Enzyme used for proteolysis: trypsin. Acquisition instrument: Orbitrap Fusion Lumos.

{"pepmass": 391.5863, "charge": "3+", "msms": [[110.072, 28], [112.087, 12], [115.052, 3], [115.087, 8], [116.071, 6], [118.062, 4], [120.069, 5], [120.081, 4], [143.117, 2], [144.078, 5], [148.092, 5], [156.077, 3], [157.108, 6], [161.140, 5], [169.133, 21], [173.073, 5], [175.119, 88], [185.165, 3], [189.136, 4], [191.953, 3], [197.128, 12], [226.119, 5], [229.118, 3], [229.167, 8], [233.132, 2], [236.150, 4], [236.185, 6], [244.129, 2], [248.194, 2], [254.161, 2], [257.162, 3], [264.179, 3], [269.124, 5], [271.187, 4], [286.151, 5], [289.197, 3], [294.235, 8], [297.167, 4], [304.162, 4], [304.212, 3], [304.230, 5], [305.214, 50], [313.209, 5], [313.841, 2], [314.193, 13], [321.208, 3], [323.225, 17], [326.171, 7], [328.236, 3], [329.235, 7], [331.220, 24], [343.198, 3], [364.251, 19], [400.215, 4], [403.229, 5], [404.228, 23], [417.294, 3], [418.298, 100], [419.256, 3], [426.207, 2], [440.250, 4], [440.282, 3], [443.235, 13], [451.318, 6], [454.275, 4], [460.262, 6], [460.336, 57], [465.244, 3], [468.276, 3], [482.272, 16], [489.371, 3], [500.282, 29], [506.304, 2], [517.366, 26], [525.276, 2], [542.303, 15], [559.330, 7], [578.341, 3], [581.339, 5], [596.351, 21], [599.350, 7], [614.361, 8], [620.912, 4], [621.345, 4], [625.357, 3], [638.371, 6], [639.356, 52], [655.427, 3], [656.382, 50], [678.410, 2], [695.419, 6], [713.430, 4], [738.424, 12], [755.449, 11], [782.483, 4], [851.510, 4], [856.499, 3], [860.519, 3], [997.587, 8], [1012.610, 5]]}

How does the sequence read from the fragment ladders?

The neutral mass calculated from the precursor m/z 391.5863 and charge 3+ is 1171.737 Da.

Stepping through the y ions from the C-terminus, beginning from water plus a proton (19.018):
y1 175.119: +156.101 = R
y2 331.220: +156.101 = R
y3 460.262: +129.042 = E
y4 559.330: +99.068 = V
y5 656.382: +97.052 = P
y6 755.449: +99.067 = V
From the final y ion to the full peptide (MH+): 417.30 = L/I with the terminal +304.21

From a start of one proton (1.007), the b ions read from the N-terminal end:
b1 418.298: +417.291 = L/I with the terminal +304.21
b2 517.366: +99.068 = V

Peptide matched to the spectrum: (tmtpro)-LVPVERR, computed mass 1171.736 Da. These steps cannot tell L from I.

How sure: 99%
Fragment matches: 175.119 y1 | 331.220 y2 | 460.262 y3 | 559.330 y4 | 656.382 y5 | 755.449 y6 | 418.298 b1 | 517.366 b2 | 157.108 y1-H2O | 313.209 y2-H2O | 314.193 y2-NH3 | 443.235 y3-NH3 | 542.303 y4-NH3 | 638.371 y5-H2O | 639.356 y5-NH3 | 738.424 y6-NH3 | 489.371 a2 | 169.133 internal VP-CO | 197.128 internal VP | 229.118 internal VE | 286.151 internal ER | 326.171 internal PVE | 482.272 internal PVER | 112.087 imm. R-NH3 | 305.214 cleaved tag